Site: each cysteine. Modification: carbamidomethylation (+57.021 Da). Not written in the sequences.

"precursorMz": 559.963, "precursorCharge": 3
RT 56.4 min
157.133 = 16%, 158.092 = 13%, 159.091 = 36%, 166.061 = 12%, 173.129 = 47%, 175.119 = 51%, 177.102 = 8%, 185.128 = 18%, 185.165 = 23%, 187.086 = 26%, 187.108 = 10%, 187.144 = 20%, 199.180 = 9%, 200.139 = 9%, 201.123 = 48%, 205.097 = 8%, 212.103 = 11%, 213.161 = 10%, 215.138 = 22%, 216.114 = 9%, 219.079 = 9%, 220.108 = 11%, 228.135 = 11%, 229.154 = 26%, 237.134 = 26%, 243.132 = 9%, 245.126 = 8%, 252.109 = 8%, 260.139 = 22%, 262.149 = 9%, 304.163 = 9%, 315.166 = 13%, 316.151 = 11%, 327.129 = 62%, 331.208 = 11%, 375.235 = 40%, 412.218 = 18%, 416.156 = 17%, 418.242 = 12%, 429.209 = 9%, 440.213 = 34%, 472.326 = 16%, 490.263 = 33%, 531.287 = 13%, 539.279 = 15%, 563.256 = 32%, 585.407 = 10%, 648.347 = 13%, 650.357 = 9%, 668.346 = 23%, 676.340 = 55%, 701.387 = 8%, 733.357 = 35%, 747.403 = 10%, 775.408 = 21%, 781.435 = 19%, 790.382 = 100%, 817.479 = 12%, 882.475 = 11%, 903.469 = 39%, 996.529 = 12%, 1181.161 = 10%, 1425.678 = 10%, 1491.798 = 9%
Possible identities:
1) VHPNDLVIGGWDISR (very high, 99%)
Modifications: none
Chemical formula: C75H116N22O22
Calculated monoisotopic mass: 1676.8635 Da
Explained intensity: 51%
Taxon: Madurella mycetomatis
Precursor neutral mass: 1676.867 Da
Peak assignments:
175.119	y1
262.149	y2
375.235	y3
490.263	y4
733.357	y6
790.382	y7
903.469	y8
237.134	b2
563.256	b5
676.340	b6
775.408	b7
158.092	y1-NH3
245.126	y2-NH3
648.347	a6
228.135	int IGG
316.151	int DIS
327.129	int PND
416.156	int GGWD
440.213	int PNDL
539.279	int PNDLV
159.091	imm W

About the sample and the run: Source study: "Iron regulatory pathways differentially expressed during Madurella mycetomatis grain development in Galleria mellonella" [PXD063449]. Biological source: Madurella mycetomatis. Sample conditions: strain: MM55; material: mycelia; treatment: iron limitation; time: 7 days; medium: iron-deplete yeast nitrogen base with glucose and glutamine, pH 6.5; extract: SDS lysate, FASP tryptic digest. The peptides result from digestion with trypsin. MS instrument: Q Exactive | fragmentation: HCD.